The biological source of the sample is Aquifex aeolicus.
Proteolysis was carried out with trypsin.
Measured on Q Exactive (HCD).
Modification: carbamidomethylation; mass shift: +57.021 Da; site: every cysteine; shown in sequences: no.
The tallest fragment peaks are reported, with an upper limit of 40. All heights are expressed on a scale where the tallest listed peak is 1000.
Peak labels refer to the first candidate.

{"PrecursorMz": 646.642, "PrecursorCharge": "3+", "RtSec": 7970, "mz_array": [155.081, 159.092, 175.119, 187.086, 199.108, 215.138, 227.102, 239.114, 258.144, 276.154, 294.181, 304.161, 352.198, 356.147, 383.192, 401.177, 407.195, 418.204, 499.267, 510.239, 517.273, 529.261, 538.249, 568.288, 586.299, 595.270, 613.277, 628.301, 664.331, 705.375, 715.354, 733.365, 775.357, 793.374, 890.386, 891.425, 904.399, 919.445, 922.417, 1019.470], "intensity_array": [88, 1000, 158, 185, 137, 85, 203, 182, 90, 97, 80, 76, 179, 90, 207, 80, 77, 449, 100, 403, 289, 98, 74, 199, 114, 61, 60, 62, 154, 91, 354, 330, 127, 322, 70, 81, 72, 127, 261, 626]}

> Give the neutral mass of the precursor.
1936.904 Da = 3 × (m/z − 1.00728).

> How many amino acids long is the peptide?
16 residues long.

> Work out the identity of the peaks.
159.09 -> immonium W, 199.11 -> internal PE-CO, 227.10 -> internal PE, 239.11 -> b2, 258.14 -> y2-H2O, 276.15 -> y2, 304.16 -> y5++, 352.20 -> b3, 356.15 -> internal PEE, 407.20 -> y3, 499.27 -> b4, 510.24 -> y9++, 568.29 -> b5-H2O, 586.30 -> b5, 664.33 -> y6, 705.38 -> a6, 715.35 -> b6-H2O, 733.37 -> b6, 775.36 -> y7-H2O, 793.37 -> y7, 904.40 -> y8-H2O, 919.45 -> b7, 922.42 -> y8, 1019.47 -> y9

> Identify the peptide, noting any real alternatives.
THLFSFWPEEGSLMEK
Est. probability: 99%

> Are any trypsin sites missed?
No missed cleavages.

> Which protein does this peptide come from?
Radical SAM core domain-containing protein (aq_1958, O67770), residues 233 to 248.

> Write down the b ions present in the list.
b2, b3, b4, b5, b6 and b7.

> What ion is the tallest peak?
At m/z 159.092 the ion is immonium W, which denotes the immonium ion of tryptophan.